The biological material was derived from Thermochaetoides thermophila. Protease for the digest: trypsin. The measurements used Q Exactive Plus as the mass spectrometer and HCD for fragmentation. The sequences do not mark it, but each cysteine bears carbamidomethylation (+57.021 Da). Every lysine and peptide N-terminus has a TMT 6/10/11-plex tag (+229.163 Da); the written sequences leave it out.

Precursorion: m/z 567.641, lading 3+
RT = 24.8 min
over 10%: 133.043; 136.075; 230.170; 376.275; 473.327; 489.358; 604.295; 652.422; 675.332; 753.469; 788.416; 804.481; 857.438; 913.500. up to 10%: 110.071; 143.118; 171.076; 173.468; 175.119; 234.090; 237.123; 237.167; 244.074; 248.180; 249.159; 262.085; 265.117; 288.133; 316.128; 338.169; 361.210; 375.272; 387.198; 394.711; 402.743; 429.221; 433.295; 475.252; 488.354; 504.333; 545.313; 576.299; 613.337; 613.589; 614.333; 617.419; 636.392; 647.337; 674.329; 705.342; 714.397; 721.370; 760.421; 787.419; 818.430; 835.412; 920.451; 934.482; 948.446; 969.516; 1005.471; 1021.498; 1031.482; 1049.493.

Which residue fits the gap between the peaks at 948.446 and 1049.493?
Gap: 101.047 | Match: threonine (T) | Residue mass: 101.048

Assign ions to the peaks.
{"376.275": "y1 +K", "489.358": "y2 +I", "652.422": "y3 +Y", "753.469": "y4 +T", "913.500": "y5 +C", "361.210": "b1 +M", "475.252": "b3 +GG", "604.295": "b4 +E", "675.332": "b5 +A", "788.416": "b6 +L", "948.446": "b7 +C", "1049.493": "b8 +T", "1031.482": "b8-H2O", "576.299": "a4", "647.337": "a5", "760.421": "a6", "920.451": "a7", "1021.498": "a8", "234.090": "int CT-CO", "237.123": "int TY-CO", "244.074": "int CT-H2O", "262.085": "int CT", "265.117": "int TY", "133.043": "immonium C(cam)", "136.075": "immonium Y", "230.170": "intact tag"}

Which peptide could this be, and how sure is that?
MGGEALCTYIK
P(correct): 99%

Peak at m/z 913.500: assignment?
Assignment for m/z 913.500: y5, i.e. the last 5 residues (CTYIK), charge 1+.

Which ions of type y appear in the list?
y1, y2, y3, y4 and y5.

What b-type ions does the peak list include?
b1, b3, b4, b5, b6, b7 and b8.